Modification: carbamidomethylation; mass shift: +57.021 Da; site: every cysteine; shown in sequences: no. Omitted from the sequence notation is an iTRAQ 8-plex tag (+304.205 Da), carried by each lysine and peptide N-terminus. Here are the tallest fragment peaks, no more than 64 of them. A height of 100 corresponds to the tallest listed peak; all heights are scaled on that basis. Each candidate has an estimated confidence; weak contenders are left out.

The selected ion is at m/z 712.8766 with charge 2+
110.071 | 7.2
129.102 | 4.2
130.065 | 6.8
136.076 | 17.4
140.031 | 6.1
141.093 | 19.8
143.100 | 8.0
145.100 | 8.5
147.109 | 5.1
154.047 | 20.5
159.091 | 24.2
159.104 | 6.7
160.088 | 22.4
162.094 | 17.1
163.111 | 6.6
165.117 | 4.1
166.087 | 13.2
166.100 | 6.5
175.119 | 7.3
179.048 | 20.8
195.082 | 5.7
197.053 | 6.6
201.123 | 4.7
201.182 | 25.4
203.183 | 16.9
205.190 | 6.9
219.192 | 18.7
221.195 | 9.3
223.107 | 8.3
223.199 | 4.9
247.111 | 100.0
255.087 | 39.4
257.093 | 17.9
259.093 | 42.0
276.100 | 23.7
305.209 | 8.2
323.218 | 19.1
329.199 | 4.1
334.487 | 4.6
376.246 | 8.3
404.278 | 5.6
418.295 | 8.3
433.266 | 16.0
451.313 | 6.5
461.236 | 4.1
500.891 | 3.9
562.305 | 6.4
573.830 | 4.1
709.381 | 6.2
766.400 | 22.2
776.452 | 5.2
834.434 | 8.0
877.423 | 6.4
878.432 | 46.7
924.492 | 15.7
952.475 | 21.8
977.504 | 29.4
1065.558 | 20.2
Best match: QEFGWLIPM (firm)
Modifications: only the fixed ones | Chemical formula: C61[13C]7H101N14[15N]O16S | Precursor mass error: -6.3 ppm | Matched intensity: 27% | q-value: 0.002 | Organism: Homo sapiens | Specificity: one end was not made by the enzyme | Order not shown by the fragments: P8-M9
Identified fragments: 247.111 y2, 159.091 immonium W, 766.400 b4, 952.475 b5, 1065.558 b6, 433.266 b1, 305.209 whole tag, 562.305 b2, 709.381 b3

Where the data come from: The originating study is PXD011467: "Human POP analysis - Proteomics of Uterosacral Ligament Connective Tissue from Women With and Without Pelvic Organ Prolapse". The sample was prepared from Homo sapiens. The sample: material: uterosacral ligament connective tissue. The protease used was trypsin. Recorded on Q Exactive.